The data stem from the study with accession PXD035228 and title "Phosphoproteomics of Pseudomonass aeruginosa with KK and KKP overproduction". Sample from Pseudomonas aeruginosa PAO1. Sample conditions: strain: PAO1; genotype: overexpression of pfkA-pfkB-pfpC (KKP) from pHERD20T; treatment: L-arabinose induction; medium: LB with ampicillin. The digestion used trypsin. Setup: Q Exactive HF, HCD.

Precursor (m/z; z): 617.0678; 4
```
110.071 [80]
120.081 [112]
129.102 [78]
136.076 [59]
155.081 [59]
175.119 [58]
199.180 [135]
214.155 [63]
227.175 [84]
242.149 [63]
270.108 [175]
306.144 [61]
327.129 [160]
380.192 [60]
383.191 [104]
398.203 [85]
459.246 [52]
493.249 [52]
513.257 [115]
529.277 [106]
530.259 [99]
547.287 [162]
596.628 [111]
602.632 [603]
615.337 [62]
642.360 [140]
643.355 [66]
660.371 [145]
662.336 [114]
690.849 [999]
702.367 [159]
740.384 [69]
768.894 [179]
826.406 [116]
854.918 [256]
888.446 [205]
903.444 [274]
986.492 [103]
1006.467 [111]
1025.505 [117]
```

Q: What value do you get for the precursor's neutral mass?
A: Taking the proton mass 1.00728 off the m/z and then multiplying by 4 gives 2464.242 Da.

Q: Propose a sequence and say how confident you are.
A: QLSAFLPGDGVGGAGLHWSGVHFR
Assignment confidence: firm, 99%
Could also be: none found

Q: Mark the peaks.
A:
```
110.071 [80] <immonium H>
120.081 [112] <immonium F>
129.102 [78] <?>
136.076 [59] <?>
155.081 [59] <internal PG>
175.119 [58] <y1>
199.180 [135] <?>
214.155 [63] <a2>
227.175 [84] <?>
242.149 [63] <b2>
270.108 [175] <internal PGD>
306.144 [61] <internal SAF>
327.129 [160] <internal PGDG>
380.192 [60] <?>
383.191 [104] <b4-NH3>
398.203 [85] <?>
459.246 [52] <y3>
493.249 [52] <?>
513.257 [115] <y8++>
529.277 [106] <b5-H2O>
530.259 [99] <b5-NH3>
547.287 [162] <b5>
596.628 [111] <?>
602.632 [603] <y18+++>
615.337 [62] <y5>
642.360 [140] <b6-H2O>
643.355 [66] <?>
660.371 [145] <b6>
662.336 [114] <y12++>
690.849 [999] <y13++>
702.367 [159] <y6>
740.384 [69] <y14++>
768.894 [179] <y15++>
826.406 [116] <y16++>
854.918 [256] <y17++>
888.446 [205] <y7>
903.444 [274] <y18++>
986.492 [103] <b10>
1006.467 [111] <?>
1025.505 [117] <y8>
```

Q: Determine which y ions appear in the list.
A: y1, y3, y5, y6, y7, y8, y12, y13, y14, y15, y16, y17 and y18.